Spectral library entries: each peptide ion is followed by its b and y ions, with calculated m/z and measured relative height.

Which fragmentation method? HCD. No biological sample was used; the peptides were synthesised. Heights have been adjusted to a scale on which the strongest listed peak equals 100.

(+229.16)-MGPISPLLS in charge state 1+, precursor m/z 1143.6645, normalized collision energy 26
361.2107,10.0 = b1+
418.2321,9.0 = b2+
429.2708,8.0 = y4+
515.2849,2.0 = b3+
516.3028,4.0 = y5+
628.3690,42.0 = b4+
715.4010,97.0 = b5+
726.4396,6.0 = y7+
783.4611,19.0 = y8+
812.4538,2.0 = b6+
925.5378,43.0 = b7+
1038.6219,100.0 = b8+

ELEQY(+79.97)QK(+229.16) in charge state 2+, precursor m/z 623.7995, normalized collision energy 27
243.1339,18.0 = b2+
372.1765,8.0 = b3+
376.2757,78.0 = y1+
438.2149,72.0 = y4++
502.7362,23.0 = y5++
504.3343,100.0 = y2+
747.3640,70.0 = y3+
875.4225,13.0 = y4+

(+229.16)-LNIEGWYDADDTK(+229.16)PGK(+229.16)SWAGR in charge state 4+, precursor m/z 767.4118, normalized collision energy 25
515.9803,100.0 = y10+++
544.3141,16.7 = y8++
554.3227,66.7 = y11+++
616.3441,66.7 = y13+++
699.4238,16.7 = b4+
756.4453,33.3 = b5+
790.0744,16.7 = y17+++
942.5247,16.7 = b6+
981.5259,16.7 = y14++
1220.6149,16.7 = b8+
1406.6790,16.7 = b10+
1521.7059,16.7 = b11+

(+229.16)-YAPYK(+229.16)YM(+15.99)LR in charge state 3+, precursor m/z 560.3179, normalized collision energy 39
175.1190,63.0 = y1+
288.2030,14.0 = y2+
393.2336,39.0 = b1+
464.2707,57.0 = b2+
541.3259,100.0 = b5++
561.3234,4.0 = b3+
608.3415,15.0 = y7++
622.8576,44.0 = b6++
643.8600,5.0 = y8++
696.3753,18.0 = b7++
724.3867,6.0 = b4+
752.9174,4.0 = b8++

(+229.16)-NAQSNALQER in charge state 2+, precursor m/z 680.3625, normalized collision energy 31
175.1190,100.0 = y1+
304.1616,5.0 = y2+
344.2131,66.0 = b1+
415.2502,43.0 = b2+
432.2201,15.0 = y3+
543.3088,49.0 = b3+
545.3042,11.0 = y4+
616.3413,21.0 = y5+
630.3409,17.0 = b4+
730.3842,17.0 = y6+
744.3838,31.0 = b5+
815.4209,78.0 = b6+
817.4163,43.0 = y7+
928.5049,87.0 = b7+
945.4749,48.0 = y8+
1016.5120,78.0 = y9+
1056.5636,49.0 = b8+
1185.6061,81.0 = b9+

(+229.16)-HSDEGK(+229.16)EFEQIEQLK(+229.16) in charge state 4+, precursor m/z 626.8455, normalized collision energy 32
245.1835,2.0 = y2++
285.1477,4.0 = b3++
309.2128,2.0 = y3++
349.6690,3.0 = b4++
367.2291,4.0 = b1+
371.5415,4.0 = b6+++
373.7341,1.0 = y4++
376.2757,63.0 = y1+
378.1797,1.0 = b5++
414.5557,22.0 = b7+++
463.5785,12.0 = b8+++
489.3598,46.0 = y2+
506.5927,29.0 = b9+++
549.2789,52.0 = b10+++
556.8087,11.0 = b6++
569.2881,6.0 = b3+
586.9736,8.0 = b11+++
617.4184,45.0 = y3+
621.3300,28.0 = b7++
629.9878,5.0 = b12+++
672.6740,2.0 = b13+++
694.8641,22.0 = b8++
698.3307,3.0 = b4+
710.3687,2.0 = b14+++
746.4610,36.0 = y4+
759.3854,52.0 = b9++
823.4147,100.0 = b10++
859.5450,5.0 = y5+
879.9568,24.0 = b11++
944.4781,22.0 = b12++
987.6036,1.0 = y6+
1008.5074,8.0 = b13++

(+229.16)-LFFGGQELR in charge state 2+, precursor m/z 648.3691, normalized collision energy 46
175.1190,100.0 = y1+
273.1557,2.0 = y4++
288.2030,67.0 = y2+
343.2543,81.0 = b1+
417.2456,5.0 = y3+
490.3227,73.0 = b2+
545.3042,3.0 = y4+
602.3256,5.0 = y5+
637.3911,25.0 = b3+
659.3471,13.0 = y6+
694.4125,26.0 = b4+
751.4340,24.0 = b5+
806.4155,11.0 = y7+
879.4926,11.0 = b6+
953.4839,12.0 = y8+
1008.5352,3.0 = b7+